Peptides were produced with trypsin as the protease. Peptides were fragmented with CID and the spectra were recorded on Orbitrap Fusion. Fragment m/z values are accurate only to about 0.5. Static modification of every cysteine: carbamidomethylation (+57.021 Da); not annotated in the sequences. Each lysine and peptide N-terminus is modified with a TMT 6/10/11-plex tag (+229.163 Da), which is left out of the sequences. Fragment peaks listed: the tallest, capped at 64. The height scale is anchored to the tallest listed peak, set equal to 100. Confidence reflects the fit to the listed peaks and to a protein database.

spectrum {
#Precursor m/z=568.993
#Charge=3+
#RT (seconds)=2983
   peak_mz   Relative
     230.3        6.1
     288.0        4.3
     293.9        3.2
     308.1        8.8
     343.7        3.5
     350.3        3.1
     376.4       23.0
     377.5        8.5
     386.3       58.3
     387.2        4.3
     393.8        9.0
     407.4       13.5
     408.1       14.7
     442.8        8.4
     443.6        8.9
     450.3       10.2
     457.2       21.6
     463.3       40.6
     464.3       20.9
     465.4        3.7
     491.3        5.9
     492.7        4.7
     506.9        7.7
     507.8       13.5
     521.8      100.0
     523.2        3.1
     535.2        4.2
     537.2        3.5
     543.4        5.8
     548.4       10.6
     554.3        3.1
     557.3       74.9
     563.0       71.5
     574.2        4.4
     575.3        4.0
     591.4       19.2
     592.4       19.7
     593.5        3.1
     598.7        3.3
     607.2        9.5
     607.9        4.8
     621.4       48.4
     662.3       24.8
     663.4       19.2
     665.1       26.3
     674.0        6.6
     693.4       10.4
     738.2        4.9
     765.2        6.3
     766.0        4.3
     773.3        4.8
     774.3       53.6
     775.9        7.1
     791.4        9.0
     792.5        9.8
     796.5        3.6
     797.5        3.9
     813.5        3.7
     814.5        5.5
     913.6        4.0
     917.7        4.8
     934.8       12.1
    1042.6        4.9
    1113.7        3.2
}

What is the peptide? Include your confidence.
  RAQADQLTTDK (prob. 99%)

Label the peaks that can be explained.
* 376.4 = y1
* 377.5 = y1 13C
* 386.3 = b1 or b5++
* 450.3 = b6++
* 491.3 = y2
* 506.9 = b7++
* 548.4 = b8-H2O++
* 557.3 = b8++ or a3
* 563.0 = precursor-H2O+++
* 592.4 = y3
* 593.5 = y3 13C
* 607.9 = b9++
* 693.4 = y4
* 1113.7 = b8

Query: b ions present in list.
b6, b7, b8 and b9.